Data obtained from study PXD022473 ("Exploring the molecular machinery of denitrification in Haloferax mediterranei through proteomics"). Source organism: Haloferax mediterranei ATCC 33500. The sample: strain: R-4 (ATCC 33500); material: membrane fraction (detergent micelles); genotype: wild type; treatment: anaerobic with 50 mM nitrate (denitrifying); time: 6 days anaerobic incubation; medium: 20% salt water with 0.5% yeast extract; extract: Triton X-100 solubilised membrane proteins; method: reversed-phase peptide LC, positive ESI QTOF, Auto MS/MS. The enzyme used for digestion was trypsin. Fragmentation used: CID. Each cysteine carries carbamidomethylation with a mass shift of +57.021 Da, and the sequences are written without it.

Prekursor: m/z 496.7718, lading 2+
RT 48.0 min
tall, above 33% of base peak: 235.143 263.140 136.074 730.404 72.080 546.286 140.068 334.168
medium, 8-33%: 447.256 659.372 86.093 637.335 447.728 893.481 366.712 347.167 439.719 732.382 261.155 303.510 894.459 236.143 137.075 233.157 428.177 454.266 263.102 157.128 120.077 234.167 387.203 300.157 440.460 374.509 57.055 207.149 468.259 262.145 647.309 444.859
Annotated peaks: 72.08 Imm-V | 136.07 Imm-Y | 235.14 a2 | 262.15 y2 | 263.14 b2 | 447.26 b4 | 546.29 y6 | 659.37 y7 | 730.40 y8 | 893.48 y9
Possible peptides: {"VYALGGLGDK": "98%"}
Elemental formula: C45H73N11O14
Theoretical neutral mass: 991.5338 Da
Mass error: -4.8 ppm
Matched intensity: 49%
Cleavages seen: 5 of 9
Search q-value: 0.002
Source protein: ABC transporter (HFX_1477, I3R4M5)
Location: 61-70
Species: Haloferax mediterranei
Precursor neutral mass: 991.529 Da
Cleavage: one end was not made by the enzyme
Residues whose order the peaks leave open: G5-G8, D9-K10